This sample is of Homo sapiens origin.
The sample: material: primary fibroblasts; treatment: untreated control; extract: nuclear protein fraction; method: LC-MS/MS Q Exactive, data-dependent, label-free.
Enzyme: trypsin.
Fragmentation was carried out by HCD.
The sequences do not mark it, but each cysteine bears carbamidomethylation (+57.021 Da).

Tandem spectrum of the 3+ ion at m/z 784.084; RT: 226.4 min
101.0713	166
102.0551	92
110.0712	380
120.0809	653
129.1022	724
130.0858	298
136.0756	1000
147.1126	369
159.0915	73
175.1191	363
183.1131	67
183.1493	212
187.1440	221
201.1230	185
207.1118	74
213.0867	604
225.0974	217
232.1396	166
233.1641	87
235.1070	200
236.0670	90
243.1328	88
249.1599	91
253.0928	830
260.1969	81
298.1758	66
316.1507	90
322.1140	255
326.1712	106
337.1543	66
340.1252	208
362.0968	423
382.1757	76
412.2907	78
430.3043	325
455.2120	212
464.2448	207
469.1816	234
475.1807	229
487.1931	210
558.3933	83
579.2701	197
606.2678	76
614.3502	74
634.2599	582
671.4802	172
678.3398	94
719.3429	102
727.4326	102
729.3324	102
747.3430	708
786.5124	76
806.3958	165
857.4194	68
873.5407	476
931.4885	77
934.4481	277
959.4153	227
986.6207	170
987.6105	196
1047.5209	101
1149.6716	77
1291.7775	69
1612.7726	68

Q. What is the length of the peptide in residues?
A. It has 20 residues.

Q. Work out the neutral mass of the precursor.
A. That works out to 2349.230 Da: (m/z − 1.00728) × 3.

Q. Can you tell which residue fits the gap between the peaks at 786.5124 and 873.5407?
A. The gap comes to 87.0283. The residue that fits is serine (S), residue mass 87.0320.

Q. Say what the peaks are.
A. 147.1126: y_1+ +K | 260.1969: y_2+ +I | 187.1440: y_3++ +L | 430.3043: y_4+ +G | 558.3933: y_5+ +K | 671.4802: y_6+ +I | 786.5124: y_7+ +D | 873.5407: y_8+ +S | 986.6207: y_9+ +L | 253.0928: b_2+ +DH | 340.1252: b_3+ +S | 487.1931: b_4+ +F | 634.2599: b_5+ +F | 747.3430: b_6+ +I | 959.4153: b_8+ +PD | 129.1022: y_1-H2O+ | 130.0858: y_1-NH3+ | 412.2907: y_4-H2O+ | 322.1140: b_3-H2O+ | 469.1816: b_4-H2O+ | 729.3324: b_6-H2O+ | 225.0974: a_2+ | 606.2678: a_5+ | 183.1131: int LS-H2O | 201.1230: int LS | 207.1118: int SF-CO | 213.0867: int PD | 235.1070: int SF | 243.1328: int IE | 316.1507: int LSD | 326.1712: int IPD | 382.1757: int SFF | 455.2120: int PDIE | 102.0551: imm(E) | 110.0712: imm(H) | 120.0809: imm(F) | 136.0756: imm(Y)

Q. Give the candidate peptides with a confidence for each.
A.
- DHSFFIPDIEYLSDIKGLIK, probability 0.99

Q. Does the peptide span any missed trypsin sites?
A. Uncut after K16; total 1.